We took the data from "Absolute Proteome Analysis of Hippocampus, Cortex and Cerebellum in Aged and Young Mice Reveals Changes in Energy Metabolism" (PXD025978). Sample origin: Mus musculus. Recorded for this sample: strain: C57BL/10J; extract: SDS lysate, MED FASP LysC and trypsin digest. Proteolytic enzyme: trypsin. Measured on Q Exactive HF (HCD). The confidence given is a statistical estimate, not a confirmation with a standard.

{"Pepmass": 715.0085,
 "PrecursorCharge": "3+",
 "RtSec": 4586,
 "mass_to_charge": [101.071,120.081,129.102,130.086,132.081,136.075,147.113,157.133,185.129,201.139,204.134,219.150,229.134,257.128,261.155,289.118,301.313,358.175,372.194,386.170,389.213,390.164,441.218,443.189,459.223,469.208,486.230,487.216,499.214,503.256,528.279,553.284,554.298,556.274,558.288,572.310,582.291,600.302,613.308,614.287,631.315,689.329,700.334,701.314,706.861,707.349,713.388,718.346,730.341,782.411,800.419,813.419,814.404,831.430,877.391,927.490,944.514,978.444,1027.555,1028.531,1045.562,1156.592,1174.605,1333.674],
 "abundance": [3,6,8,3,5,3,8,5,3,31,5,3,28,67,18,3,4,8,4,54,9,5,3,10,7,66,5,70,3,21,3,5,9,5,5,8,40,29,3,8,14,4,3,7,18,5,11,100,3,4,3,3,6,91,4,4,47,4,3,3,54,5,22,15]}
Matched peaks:
* 261.155 = y2
* 129.102 = y1-H2O
* 147.113 = y1
* 558.288 = y5
* 877.391 = y8
* 978.444 = y9
* 689.329 = y6
* 101.071 = immonium Q
* 130.086 = y1-NH3
Call: ASPGTQDLPGIQTGMMAPENK (0.90)
Intensity explained: 6%
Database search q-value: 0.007
Protein's organism: Mus musculus
Neutral mass: 2142.004 Da